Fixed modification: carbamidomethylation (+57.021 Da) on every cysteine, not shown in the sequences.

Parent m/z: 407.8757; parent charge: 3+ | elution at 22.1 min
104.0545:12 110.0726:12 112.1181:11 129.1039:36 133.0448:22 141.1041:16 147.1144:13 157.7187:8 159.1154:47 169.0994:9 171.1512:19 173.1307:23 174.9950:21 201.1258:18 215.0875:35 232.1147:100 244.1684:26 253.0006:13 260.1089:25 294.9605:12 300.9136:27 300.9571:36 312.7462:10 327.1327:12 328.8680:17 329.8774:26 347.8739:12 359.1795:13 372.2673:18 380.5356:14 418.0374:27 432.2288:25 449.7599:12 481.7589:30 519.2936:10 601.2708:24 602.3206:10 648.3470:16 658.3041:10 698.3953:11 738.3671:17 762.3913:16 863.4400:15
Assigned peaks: y1 +K 147.1144, y2 +P 244.1684, y3 +K 372.2673, y5 +EM(ox) 648.3470, y6 +N 762.3913, y7 +T 863.4400, y8++ +V 481.7589, b2 +CV 260.1089, b3 +V 359.1795, y1-H2O 129.1039, y6-CH4SO 698.3953, y8-CH4SO++ 449.7599, a1 133.0448, a2 232.1147, immonium M 104.0545
Peptide call: CVVTNEM(ox)KPK
Certainty: very strong, 99%
Formula: C50H88N14O17S2 | Monoisotopic mass: 1220.5893 Da | Precursor error: +13.0 ppm | Explained intensity: 41% | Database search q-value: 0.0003 | Stretches of unproven order: C1-V2, E6-M7

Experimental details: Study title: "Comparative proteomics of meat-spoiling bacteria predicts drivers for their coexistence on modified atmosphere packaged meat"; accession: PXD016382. Digestion: trypsin. The instrument was Q Exactive HF-X, and the fragmentation method was HCD.